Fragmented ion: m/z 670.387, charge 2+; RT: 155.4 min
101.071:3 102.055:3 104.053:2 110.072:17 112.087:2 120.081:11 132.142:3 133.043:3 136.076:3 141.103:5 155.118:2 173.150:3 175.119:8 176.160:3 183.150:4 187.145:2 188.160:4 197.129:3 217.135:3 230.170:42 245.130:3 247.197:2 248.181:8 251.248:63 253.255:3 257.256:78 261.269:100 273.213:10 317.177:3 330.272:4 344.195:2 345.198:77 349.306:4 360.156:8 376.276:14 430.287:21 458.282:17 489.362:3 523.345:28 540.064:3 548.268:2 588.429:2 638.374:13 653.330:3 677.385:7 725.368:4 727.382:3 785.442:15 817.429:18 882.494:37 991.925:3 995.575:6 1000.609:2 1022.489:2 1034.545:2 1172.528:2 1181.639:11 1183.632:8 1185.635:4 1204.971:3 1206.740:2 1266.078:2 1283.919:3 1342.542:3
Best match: [TMT6plex]-DIPFDFK[TMT6plex], 0.99
Mods: a TMT 6/10/11-plex tag on the N-terminus and a TMT 6/10/11-plex tag on K7
Theoretical neutral mass: 1338.7589 Da
Explained intensity: 42%
From protein: Anaphase-promoting complex subunit 4-like WD40 domain-containing protein (MGAL_10B028271, A0A8B6BXY5)
Position in protein: 263-269
Protein's organism: Mytilus galloprovincialis
Residues whose order the peaks leave open: none
Identified fragments:
b1+ 345.198
tag ion 230.170
y5+ 882.494
y2+ 523.345
a2+ 430.287
b5+ 817.429
b2+ 458.282
y4+ 785.442
y1+ 376.276
y3+ 638.374
immonium F 120.081
internal PFD 360.156
y6+ 995.575

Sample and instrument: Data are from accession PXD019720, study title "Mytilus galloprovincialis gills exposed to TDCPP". The analysed material came from Mytilus galloprovincialis. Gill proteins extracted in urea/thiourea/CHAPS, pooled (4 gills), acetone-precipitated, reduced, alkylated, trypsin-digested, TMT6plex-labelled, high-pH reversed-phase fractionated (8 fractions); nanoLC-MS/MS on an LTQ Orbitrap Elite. Conditions of this sample: run type: fraction series; material: gills; mixed conditions: control, solvent control (acetone) and TDCPP 10 µg/L at 7 and 28 days; extract: high pH reversed-phase peptide fraction; fraction: fraction 5. Cleavage enzyme: trypsin. The instrument was LTQ Orbitrap Elite.